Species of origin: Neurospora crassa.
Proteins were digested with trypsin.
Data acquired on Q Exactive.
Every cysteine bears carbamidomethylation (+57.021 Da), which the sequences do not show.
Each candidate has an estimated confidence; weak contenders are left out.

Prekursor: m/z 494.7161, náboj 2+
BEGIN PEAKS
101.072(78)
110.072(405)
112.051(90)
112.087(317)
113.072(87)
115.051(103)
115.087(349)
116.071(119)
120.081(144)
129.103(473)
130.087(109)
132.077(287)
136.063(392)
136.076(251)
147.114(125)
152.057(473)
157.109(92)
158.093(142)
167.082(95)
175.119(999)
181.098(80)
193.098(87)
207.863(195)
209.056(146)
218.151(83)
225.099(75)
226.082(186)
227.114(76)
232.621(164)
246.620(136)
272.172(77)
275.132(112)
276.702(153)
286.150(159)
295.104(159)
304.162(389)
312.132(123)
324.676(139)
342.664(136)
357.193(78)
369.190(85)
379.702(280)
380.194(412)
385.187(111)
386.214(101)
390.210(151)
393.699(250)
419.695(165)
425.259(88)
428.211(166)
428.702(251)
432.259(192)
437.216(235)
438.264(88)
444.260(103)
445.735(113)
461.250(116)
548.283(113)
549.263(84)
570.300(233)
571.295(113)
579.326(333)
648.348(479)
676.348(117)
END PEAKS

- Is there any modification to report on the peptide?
  Yes (phosphorylation on S3).

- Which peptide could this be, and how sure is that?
  1. NQS[Phospho]FKER (confident, 99%)

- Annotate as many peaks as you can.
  [(101.072, "immonium Q"), (112.087, "immonium R-NH3"), (120.081, "immonium F"), (157.109, "y1-H2O"), (158.093, "y1-NH3"), (175.119, "y1"), (225.099, "b2-H2O"), (226.082, "b2-NH3"), (286.150, "y2-H2O"), (304.162, "y2"), (312.132, "b3-H3PO4"), (324.676, "y5-H3PO4^2+"), (432.259, "y3"), (445.735, "parent-H3PO4^2+"), (579.326, "y4"), (648.348, "y5-H3PO4")]

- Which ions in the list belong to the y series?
  y1, y2, y3 and y4.

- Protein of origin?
  Dim2-associated protein 1 (dap-1, V5IMT0), residues 874 to 880.

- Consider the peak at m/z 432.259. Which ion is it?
  What appears at m/z 432.259 is y3, namely the last 3 residues (KER), charge 1+.

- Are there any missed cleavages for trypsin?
  1, located after K5.